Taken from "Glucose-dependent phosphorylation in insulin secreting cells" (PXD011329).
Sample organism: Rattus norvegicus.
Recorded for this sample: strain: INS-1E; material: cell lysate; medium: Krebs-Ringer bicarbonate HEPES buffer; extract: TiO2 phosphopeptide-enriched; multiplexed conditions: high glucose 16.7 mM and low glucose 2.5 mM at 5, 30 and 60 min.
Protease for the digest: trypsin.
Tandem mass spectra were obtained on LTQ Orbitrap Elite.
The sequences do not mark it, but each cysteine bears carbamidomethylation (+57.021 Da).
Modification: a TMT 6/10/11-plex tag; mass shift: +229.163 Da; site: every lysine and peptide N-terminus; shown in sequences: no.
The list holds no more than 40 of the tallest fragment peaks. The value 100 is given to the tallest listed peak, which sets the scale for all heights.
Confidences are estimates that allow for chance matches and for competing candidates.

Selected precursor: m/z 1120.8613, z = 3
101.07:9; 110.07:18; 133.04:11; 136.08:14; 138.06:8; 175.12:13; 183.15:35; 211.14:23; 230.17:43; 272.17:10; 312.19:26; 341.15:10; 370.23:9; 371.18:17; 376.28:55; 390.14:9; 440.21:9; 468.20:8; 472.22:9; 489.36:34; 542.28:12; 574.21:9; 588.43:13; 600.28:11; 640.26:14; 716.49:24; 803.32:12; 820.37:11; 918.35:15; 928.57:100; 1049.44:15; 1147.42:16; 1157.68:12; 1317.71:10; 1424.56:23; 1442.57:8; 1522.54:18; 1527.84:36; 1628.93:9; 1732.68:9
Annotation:
101.07 → imm. Q
133.04 → imm. C(cam)
136.08 → imm. Y
183.15 → PI-CO internal
211.14 → PI internal
230.17 → whole tag
312.19 → PIT internal
341.15 → QPD internal
370.23 → b(2)-H3PO4
371.18 → PLC internal
376.28 → y(1)
390.14 → CTQ internal
440.21 → a(2)
468.20 → b(2)
472.22 → TPLC internal
489.36 → y(2)
542.28 → b(4)-H3PO4
588.43 → y(3)
600.28 → PLCTQ internal
640.26 → b(4)
716.49 → y(4)
803.32 → b(5)
820.37 → b(6)-H3PO4
918.35 → b(6)
928.57 → y(6)
1049.44 → b(8)-H3PO4
1147.42 → b(8)
1157.68 → y(8)
1317.71 → y(9)
1424.56 → b(11)-H3PO4
1522.54 → b(11)
1527.84 → y(11)
1732.68 → b(13)
Candidates:
1) AS[Phospho]GDYDNDCTNPITPLCTQPDQVIK	99%
PTMs: phosphorylation on S2
Monoisotopic mass: 3359.5457 Da
Error: +4.9 ppm
Intensity explained: 90%
Bonds covered: 15 of 24
Taxon: Rattus norvegicus
Measured neutral mass: 3359.562 Da